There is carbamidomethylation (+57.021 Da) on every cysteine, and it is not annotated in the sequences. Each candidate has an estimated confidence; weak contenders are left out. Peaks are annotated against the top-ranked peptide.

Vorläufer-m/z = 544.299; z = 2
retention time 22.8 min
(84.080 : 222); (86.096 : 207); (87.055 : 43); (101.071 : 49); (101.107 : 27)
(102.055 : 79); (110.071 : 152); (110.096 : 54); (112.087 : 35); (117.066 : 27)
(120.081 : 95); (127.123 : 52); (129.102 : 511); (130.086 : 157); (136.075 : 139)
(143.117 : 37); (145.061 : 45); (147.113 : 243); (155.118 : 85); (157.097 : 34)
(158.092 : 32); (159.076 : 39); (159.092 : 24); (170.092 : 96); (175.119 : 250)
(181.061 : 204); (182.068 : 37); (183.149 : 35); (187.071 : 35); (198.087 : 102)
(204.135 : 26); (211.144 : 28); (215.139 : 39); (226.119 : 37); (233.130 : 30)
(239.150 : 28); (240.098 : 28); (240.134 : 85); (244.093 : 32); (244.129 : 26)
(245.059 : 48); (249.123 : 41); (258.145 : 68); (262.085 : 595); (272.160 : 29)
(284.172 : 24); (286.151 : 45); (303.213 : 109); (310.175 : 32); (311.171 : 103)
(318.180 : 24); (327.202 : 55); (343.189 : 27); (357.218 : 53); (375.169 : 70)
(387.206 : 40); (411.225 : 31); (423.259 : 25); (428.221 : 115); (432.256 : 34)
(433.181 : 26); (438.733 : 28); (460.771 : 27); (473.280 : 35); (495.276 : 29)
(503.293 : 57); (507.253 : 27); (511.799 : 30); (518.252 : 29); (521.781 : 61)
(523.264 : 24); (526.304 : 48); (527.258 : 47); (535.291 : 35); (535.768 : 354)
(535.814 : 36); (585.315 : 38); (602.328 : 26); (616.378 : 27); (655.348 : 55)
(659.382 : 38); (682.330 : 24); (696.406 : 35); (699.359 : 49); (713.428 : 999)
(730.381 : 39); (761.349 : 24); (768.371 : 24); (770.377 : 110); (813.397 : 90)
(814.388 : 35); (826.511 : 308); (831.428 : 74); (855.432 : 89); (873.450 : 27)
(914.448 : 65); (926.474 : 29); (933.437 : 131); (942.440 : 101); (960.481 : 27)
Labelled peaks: 175.119: y1 +R, 303.213: y2 +K, 432.256: y3 +E, 503.293: y4 +A, 616.378: y5 +L, 713.428: y6 +P, 357.218: y6++, 826.511: y7 +L, 262.085: b2 +NM[+15.9949], 375.169: b3 +L, 158.092: y1-NH3, 696.406: y6-NH3, 198.087: b2-CH4SO, 245.059: b2-NH3, 311.171: b3-CH4SO, 87.055: a1, 535.291: prec-H2O++, 411.225: int PLAE, 84.080: K-NH3 immonium, 86.096: L/I immonium, 101.107: K immonium, 102.055: E immonium, 112.087: R-NH3 immonium
Suggested sequence: NM[+15.9949]LPLAEKR
Estimated confidence: firm, 99%
Modified residues: oxidation on M2
Chemical formula: C46H82N14O14S
Calculated mass: 1086.5856 Da
Intensity explained: 42%
Observed mass: 1086.583 Da

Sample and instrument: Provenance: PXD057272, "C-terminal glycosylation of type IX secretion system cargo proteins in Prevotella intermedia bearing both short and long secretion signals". Organism of origin: Prevotella intermedia ATCC 25611 = DSM 20706. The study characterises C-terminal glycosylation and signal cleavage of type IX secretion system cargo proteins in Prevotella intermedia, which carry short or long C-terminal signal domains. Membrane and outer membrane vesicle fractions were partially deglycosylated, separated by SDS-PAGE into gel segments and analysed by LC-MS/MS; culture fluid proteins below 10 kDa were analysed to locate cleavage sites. The proteins had been digested by trypsin. Source instrument: Orbitrap Fusion Lumos.